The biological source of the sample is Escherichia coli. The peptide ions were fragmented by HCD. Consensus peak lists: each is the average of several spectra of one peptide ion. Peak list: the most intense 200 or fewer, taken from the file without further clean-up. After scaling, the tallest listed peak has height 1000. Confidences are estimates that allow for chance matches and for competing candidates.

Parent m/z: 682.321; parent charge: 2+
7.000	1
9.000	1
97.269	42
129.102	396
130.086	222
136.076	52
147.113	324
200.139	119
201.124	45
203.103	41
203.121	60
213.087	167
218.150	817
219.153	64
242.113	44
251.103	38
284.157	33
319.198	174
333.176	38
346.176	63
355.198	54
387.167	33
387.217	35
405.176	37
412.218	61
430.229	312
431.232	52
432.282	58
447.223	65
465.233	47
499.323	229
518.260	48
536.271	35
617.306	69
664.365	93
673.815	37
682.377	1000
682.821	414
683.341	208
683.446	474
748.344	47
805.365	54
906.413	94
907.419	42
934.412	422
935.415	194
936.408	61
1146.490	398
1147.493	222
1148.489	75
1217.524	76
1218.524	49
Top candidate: MVRTEMGEPDAK, 99%
Elemental formula: C55H94N16O20S2 | Intensity explained: 58%
Peak annotations:
147.113,y1 +K
218.150,y2 +A
333.176,y3 +D
430.229,y4 +P
387.217,b3 +MVR
617.306,b5 +TE
748.344,b6 +M
805.365,b7 +G
934.412,b8 +E
1146.490,b10 +PD
1217.524,b11 +A
129.102,y1-18
130.086,y1-17
200.139,y2-18
201.124,y2-17
412.218,y4-18
203.121,a2
906.413,a8
213.087,int(PD)
219.153,y2 M+1
431.232,y4 M+1
907.419,a8 M+1
935.415,b8 M+1
936.408,b8 M+2
1147.493,b10 M+1
1148.489,b10 M+2
1218.524,b11 M+1